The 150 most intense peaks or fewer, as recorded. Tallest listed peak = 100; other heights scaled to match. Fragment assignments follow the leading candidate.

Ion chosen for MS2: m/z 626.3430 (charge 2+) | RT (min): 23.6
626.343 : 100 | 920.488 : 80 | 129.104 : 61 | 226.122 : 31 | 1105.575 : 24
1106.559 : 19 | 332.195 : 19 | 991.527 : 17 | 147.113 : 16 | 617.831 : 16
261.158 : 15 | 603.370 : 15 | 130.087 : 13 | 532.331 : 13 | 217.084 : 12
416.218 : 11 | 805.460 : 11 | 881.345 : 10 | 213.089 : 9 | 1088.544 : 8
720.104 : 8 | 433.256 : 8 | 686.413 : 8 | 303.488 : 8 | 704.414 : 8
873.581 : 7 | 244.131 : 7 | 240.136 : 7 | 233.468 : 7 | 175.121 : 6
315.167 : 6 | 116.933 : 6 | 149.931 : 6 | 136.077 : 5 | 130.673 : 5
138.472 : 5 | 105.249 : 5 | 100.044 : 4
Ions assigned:
- y1, 147.113
- y2, 261.158
- y3, 332.195
- b3, 433.256
- b4, 532.331
- b5, 603.370
- b6, 704.414
- b7, 805.460
- b8, 920.488
- b9, 991.527
- b10, 1105.575
- y1-H2O, 129.104
- y1-NH3, 130.087
- y2-NH3, 244.131
- y3-NH3, 315.167
- b6-H2O, 686.413
- b10-NH3, 1088.544
- p-NH3^2, 617.831
- p^2, 626.343
- int(TD), 217.084
- immonium Y, 136.077
Best candidate: RYIVATTDANK
Match probability: 99%
Monoisotopic mass: 1250.6619 Da
Mass error: +7.6 ppm
Bond coverage: 8 of 10
Observed mass: 1250.671 Da
Order taken from the database: R1-I3

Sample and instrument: Cleaved with trypsin. Spectra were acquired by HCD fragmentation; the instrument was Orbitrap Fusion Lumos.